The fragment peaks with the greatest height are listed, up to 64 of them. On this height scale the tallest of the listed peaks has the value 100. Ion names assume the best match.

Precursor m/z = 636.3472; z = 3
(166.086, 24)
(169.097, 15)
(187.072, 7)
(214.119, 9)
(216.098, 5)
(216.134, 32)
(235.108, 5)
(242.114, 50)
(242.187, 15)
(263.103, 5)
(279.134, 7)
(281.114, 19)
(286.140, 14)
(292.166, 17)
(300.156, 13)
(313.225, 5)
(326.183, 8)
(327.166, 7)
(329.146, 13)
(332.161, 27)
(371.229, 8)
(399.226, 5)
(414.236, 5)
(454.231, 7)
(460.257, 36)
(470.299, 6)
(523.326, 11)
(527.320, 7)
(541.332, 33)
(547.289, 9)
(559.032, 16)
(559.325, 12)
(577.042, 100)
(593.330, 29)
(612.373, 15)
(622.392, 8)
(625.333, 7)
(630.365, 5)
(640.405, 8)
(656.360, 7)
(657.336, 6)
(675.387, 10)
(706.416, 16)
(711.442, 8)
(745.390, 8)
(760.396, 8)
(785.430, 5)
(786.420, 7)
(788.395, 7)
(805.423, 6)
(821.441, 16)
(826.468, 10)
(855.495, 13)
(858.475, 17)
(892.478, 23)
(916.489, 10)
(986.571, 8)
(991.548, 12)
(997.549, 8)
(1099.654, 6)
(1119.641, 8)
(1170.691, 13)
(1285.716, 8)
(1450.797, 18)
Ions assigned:
ion	m/z
y1	166.086
y2	281.114
y5	593.330
y6	706.416
y7	821.441
y8	892.478
y9	991.548
y10	1119.641
y13	1450.797
b2	242.114
b3	329.146
b6	625.333
b7	788.395
b8	916.489
y2-H2O	263.103
b9-H2O	997.549
a2	214.119
a7	760.396
VAD internal	286.140
ADI internal	300.156
KLA internal	313.225
PAY internal	332.161
VADI internal	399.226
KVAD internal	414.236
KPAY internal	460.257
DIKL internal	470.299
PAYKV internal	559.325
PAYKVA internal	630.365
Likeliest peptide: (ac)-AQSKPAYKVADIKLADF
Probability: 0.99
Close rivals: nothing close
PTMs: acetylation on the N-terminus
Molecular formula: C88H139N21O26
Precursor error: -0.1 ppm
Share of listed intensity explained: 46%
Backbone bonds with an ion: 12 of 16
Protein's organism: Caenorhabditis elegans
Observed mass: 1906.020 Da
Order not shown by the fragments: A1-Q2, P5-A6, K13-A15

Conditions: organism=Caenorhabditis elegans. Conditions of this sample: strain: syp-4::ha(ie29); gfp::cosa-1(meIs8); genotype: HA-tagged SYP-4, GFP-tagged COSA-1; material: meiotic nuclei from germline; time: young adult (48 hours after L1); medium: peptone-enriched nematode growth medium with E. coli OP50; treatment: bait: anti-HA antibody (SYP-4::HA); extract: anti-HA immunoprecipitation, in-gel digestion. Enzymatic digestion was performed using chymotrypsin.